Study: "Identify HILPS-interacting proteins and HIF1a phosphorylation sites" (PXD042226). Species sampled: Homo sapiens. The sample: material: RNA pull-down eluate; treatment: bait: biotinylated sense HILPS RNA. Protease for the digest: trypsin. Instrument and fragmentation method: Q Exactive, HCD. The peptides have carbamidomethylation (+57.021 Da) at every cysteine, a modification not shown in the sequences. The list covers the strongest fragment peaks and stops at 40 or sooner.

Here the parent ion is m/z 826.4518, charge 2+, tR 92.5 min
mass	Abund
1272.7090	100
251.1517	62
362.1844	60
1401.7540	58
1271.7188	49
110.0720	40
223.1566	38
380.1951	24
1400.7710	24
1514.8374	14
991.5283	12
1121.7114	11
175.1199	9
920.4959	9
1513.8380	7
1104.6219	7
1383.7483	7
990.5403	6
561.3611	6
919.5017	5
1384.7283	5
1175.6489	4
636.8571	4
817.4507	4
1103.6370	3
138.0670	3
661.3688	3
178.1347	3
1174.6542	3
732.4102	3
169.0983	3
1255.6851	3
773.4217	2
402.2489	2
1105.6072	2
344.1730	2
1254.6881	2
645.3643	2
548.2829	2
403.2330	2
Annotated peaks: y(1) at 175.1199, y(3) at 403.2330, y(5) at 645.3643, y(6) at 773.4217, y(7) at 920.4959, y(8) at 991.5283, y(9) at 1104.6219, y(10) at 1175.6489, y(11) at 1272.7090, y(11)++ at 636.8571, y(12) at 1401.7540, y(13) at 1514.8374, b(2) at 251.1517, b(3) at 380.1951, b(5) at 548.2829, b(6) at 661.3688, b(7) at 732.4102, y(11)-H2O at 1254.6881, y(11)-NH3 at 1255.6851, y(12)-H2O at 1383.7483, y(12)-NH3 at 1384.7283, b(3)-H2O at 362.1844, a(2) at 223.1566, parent-H2O++ at 817.4507, PA internal at 169.0983, imm. H at 110.0720
Match: HLEPALAFQLELN(deam)R, 0.75; else HLEPALAFQ(deam)LELNR, 0.10
Neutral mass: 1650.889 Da